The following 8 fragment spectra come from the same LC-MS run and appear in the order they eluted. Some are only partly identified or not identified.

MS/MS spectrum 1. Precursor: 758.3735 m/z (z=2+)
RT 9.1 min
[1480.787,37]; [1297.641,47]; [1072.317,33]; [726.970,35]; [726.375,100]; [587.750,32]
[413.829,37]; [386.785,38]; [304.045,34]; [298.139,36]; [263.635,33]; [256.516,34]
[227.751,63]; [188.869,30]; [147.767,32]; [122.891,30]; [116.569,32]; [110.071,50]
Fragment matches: none made
Proposed sequence: unassigned

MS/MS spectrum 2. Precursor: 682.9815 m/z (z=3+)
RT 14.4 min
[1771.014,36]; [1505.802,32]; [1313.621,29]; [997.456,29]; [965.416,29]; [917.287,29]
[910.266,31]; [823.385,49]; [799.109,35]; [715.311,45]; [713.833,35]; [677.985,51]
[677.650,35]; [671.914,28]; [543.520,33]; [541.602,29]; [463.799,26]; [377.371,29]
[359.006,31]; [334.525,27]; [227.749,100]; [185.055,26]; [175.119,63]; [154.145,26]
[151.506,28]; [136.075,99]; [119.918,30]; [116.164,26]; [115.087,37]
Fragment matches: none made
Proposed sequence: no peptide assigned

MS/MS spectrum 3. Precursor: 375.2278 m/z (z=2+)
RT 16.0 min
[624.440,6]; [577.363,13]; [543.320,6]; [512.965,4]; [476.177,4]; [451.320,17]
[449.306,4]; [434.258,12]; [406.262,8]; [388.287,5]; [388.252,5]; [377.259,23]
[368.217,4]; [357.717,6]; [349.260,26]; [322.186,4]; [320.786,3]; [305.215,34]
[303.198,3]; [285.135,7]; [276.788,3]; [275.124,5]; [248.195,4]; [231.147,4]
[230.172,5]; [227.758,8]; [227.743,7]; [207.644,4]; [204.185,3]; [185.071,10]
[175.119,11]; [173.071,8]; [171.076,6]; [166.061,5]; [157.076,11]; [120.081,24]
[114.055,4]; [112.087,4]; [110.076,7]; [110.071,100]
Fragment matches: none made
Proposed sequence: unassigned

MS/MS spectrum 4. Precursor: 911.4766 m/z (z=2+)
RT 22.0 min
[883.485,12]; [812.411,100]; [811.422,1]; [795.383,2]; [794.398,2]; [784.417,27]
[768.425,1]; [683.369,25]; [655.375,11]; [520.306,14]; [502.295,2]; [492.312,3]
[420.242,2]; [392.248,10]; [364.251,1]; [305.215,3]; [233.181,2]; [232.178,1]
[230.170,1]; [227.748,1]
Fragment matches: none made
Proposed sequence: unidentified

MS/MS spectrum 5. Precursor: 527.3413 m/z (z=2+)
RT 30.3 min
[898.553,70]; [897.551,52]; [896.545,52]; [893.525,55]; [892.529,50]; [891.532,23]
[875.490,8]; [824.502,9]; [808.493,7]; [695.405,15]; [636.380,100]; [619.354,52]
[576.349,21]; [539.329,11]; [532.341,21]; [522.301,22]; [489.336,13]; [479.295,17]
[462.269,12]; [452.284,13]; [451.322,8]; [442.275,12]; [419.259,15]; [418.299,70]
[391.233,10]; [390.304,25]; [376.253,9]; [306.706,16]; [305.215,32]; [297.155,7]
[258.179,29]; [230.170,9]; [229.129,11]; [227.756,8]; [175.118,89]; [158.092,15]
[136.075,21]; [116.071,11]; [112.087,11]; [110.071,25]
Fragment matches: 112.087 R-NH3 immonium | 158.092 y1-NH3 | 175.118 y1 | 229.129 y2-NH3 | 305.215 tag ion | 390.304 a1 | 391.233 int. PPPV | 418.299 b1 | 442.275 y4 | 462.269 int. PPPVA | 522.301 y5-NH3 | 539.329 y5 | 619.354 y6-NH3 | 636.380 y6
Proposed sequence: [+304.2071]-LPPPVAR (high)
Modifications: a TMTpro tag on the N-terminus
Precursor error: +1.3 ppm
Explained intensity: 45%
From protein: Adenomatous polyposis coli protein (APC, P25054)

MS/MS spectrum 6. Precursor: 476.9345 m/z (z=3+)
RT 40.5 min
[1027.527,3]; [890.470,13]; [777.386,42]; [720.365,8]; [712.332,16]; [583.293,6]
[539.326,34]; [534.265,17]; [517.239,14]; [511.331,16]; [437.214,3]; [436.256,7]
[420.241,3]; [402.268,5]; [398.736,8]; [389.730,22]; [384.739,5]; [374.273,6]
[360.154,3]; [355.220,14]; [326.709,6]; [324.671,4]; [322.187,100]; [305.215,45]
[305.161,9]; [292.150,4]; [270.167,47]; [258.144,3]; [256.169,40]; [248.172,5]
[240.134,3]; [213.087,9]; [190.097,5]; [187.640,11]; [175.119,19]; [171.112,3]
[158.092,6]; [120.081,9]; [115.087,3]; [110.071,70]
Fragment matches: 110.071 H immonium | 120.081 F immonium | 158.092 y1-NH3 | 171.112 int. LG | 175.119 y1 | 213.087 int. PD | 240.134 int. LGS-H2O | 258.144 int. LGS | 270.167 b2 2+ | 305.161 y2-NH3 | 305.215 tag ion | 322.187 y2 | 326.709 b3 2+ | 355.220 b4 2+ | 360.154 int. PDF | 374.273 a1 | 389.730 b5-H2O 2+ | 398.736 b5 2+ | 402.268 b1 | 437.214 y3 | 511.331 a2 | 517.239 y4-NH3 | 534.265 y4 | 539.326 b2 | 720.365 y6 | 777.386 y7 | 890.470 y8 | 1027.527 y9
Proposed sequence: [+304.2071]-PHLGSVPDFR (high)
Modifications: a TMTpro tag on the N-terminus
Precursor error: -2.0 ppm
Explained intensity: 83%

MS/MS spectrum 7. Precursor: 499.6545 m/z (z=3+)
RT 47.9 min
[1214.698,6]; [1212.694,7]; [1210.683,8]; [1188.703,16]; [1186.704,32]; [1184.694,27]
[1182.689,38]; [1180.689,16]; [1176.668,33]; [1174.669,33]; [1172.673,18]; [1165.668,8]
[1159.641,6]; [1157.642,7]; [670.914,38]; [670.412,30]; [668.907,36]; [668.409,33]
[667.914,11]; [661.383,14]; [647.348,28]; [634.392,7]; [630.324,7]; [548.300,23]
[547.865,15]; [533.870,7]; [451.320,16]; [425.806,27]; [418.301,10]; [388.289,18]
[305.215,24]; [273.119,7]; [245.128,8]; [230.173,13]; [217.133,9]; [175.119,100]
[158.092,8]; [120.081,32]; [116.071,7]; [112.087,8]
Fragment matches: 112.087 R-NH3 immonium | 120.081 F immonium | 158.092 y1-NH3 | 175.119 y1 | 273.119 y2-NH3 | 305.215 tag ion | 418.301 b1 | 425.806 b2 2+ | 547.865 b4 2+ | 630.324 y5-NH3 | 647.348 y5
Proposed sequence: [+304.2071]-LK[+304.2071]PFIDR (moderate)

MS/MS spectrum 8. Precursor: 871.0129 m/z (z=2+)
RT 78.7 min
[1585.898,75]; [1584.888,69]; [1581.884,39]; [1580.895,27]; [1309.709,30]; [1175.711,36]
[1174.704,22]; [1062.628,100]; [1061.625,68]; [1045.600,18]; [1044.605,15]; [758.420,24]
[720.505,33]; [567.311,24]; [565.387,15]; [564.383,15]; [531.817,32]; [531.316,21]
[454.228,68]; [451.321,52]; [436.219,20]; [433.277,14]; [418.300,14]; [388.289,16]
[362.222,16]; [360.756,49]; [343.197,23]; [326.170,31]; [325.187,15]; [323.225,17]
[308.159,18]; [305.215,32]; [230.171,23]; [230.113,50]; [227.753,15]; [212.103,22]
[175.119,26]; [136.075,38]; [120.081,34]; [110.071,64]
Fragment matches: none made
Proposed sequence: no confident match

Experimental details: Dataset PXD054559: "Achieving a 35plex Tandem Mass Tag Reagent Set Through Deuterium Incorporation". Species of origin: Homo sapiens. Sample details: material: cells. Protease: trypsin. Frag. method: HCD.